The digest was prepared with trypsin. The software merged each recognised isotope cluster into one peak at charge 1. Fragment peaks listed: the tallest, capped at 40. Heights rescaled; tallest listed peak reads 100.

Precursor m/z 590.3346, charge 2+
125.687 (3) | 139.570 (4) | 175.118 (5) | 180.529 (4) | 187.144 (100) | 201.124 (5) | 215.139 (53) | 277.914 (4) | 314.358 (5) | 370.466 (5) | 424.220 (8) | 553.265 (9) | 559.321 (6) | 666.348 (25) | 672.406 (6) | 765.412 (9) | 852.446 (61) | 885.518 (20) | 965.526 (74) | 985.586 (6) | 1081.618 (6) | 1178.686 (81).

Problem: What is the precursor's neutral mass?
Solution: (m/z − 1.00728) × 2 = 1178.655 Da.

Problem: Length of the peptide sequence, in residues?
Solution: The peptide has 10 residues.

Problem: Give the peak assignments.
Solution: 424.22 y3 +NYK, 553.27 y4 +E, 666.35 y5 +I, 765.41 y6 +V, 852.45 y7 +S, 965.53 y8 +L, 215.14 b2 +TL, 187.14 a2, 201.12 internal LS

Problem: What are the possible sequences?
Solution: TLLSVIENYK, probability 0.99

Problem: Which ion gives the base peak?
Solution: The m/z 187.144 peak is a2, meaning the first 2 residues (TL), charge 1+, minus CO.

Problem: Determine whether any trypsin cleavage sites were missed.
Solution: None were missed.

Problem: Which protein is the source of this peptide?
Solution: Translation initiation factor eIF2B subunit alpha (LOC118269579, A0A2H1VK25, Spodoptera frugiperda), residues 29 to 38 (shared; other genes: 1).